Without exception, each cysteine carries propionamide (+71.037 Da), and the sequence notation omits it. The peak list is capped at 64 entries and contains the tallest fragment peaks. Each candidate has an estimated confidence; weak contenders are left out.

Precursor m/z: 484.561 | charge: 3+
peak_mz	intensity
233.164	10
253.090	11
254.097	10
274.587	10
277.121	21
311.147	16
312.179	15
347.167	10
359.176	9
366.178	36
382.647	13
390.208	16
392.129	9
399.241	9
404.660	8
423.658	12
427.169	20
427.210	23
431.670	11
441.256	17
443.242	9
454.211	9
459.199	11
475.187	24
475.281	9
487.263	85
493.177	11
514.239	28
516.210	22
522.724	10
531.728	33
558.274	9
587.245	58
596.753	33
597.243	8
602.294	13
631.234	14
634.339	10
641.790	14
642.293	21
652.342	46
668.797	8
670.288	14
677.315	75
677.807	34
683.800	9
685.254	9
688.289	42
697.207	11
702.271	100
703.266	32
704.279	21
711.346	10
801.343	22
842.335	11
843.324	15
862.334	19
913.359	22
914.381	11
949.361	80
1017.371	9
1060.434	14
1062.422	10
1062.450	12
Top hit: IFEISCCSDHR 90%
PTMs: only the fixed ones
Formula: C60H94N18O20S2
Calculated monoisotopic mass: 1450.6333 Da
Share of listed intensity explained: 28%
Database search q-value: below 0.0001
Source protein: Sialate O-acetylesterase (SIAE, Q9HAT2)
Taxon: Homo sapiens
Order not shown by the fragments: I1-E3, H10-R11
What each peak is:
312.18  y2
427.21  y3
514.24  y4
688.29  y5
862.33  y6
431.67  y6²⁺
949.36  y7
475.19  y7²⁺
1062.45  y8
531.73  y8²⁺
390.21  b3
522.72  y8-H2O²⁺
587.25  y9-H2O²⁺
233.16  a2

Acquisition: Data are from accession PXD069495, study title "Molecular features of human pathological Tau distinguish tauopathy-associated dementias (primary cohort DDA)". The sample was taken from Homo sapiens. Proteins were subjected to digestion with trypsin. Data were collected on timsTOF Pro.